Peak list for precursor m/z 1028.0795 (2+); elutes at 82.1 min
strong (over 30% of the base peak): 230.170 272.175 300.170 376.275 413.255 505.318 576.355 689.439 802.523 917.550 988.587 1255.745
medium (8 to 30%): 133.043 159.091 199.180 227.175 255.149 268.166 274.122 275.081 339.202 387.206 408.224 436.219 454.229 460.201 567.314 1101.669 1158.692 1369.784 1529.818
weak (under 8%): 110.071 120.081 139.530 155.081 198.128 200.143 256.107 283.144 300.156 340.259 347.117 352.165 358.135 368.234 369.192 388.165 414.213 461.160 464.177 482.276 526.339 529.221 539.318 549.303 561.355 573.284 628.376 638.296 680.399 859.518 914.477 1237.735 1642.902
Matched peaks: 133.043 (imm C(cam)) | 155.081 (internal PG) | 159.091 (imm W) | 199.180 (internal LL-CO) | 227.175 (internal LL) | 230.170 (cleaved tag) | 268.166 (internal PGL) | 272.175 (a2) | 274.122 (internal LC(cam)) | 275.081 (internal C(cam)N) | 300.156 (internal LAD) | 300.170 (b2) | 339.202 (internal PGLA) | 340.259 (internal LLL) | 376.275 (y1) | 387.206 (internal LLC(cam)) | 388.165 (internal LC(cam)N) | 413.255 (b3) | 454.229 (internal PGLAD) | 505.318 (y2) | 526.339 (b4) | 567.314 (internal PGLADL) | 576.355 (y3) | 628.376 (y10 2+) | 689.439 (y4) | 802.523 (y5) | 917.550 (y6) | 988.587 (y7) | 1101.669 (y8) | 1158.692 (y9) | 1237.735 (y10-H2O) | 1255.745 (y10) | 1369.784 (y11) | 1529.818 (y12) | 1642.902 (y13)
Proposed sequence: WLLLC(cam)NPGLADLIAEK(tmt)
Confidence: firm, 99%
PTMs: carbamidomethylation on C5 and a TMT 6/10/11-plex tag on K16 | Elemental formula: C92[13C]4H156N21[15N]O25S | Theoretical neutral mass: 2054.1437 Da | Error: +0.4 ppm | Share of listed intensity explained: 83% | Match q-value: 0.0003 | Observed mass: 2054.144 Da | Order taken from the database: W1-L2

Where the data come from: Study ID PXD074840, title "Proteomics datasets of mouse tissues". Sample source (organism): Mus musculus. Sample details: strain: C57BL/6N; sex: male and female mixed in TMT set. The digestion used trypsin. Instrument: Orbitrap Exploris 240; fragmentation: HCD.